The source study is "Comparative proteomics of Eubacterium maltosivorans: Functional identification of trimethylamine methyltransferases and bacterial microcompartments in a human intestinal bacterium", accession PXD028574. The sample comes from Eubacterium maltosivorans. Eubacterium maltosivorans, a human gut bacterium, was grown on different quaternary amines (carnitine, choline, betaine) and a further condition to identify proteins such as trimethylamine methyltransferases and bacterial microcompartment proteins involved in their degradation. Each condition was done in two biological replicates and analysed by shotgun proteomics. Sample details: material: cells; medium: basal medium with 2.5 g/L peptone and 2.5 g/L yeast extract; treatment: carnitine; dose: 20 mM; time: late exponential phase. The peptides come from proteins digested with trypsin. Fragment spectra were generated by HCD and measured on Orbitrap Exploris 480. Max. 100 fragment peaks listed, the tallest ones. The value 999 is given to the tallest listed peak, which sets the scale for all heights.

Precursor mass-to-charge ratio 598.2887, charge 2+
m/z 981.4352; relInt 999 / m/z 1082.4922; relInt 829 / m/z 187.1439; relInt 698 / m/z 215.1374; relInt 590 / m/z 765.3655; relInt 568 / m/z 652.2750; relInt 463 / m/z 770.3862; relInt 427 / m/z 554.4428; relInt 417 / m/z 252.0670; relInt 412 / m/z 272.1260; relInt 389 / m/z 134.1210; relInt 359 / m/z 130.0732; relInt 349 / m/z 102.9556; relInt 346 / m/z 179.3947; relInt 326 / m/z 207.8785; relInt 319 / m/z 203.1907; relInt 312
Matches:
#1 ITSELMDMQK	90%
Mods: none | Molecular formula: C49H86N12O18S2 | Mass error: +0.3 ppm | Intensity explained: 53% | Backbone bonds with an ion: 4 of 9 | Taxon: Eubacterium maltosivorans | Neutral mass: 1194.563 Da
Matched peaks: a2 (187.1439), b2 (215.1374), y5 (652.2750), y6 (765.3655), y8 (981.4352), y9 (1082.4922)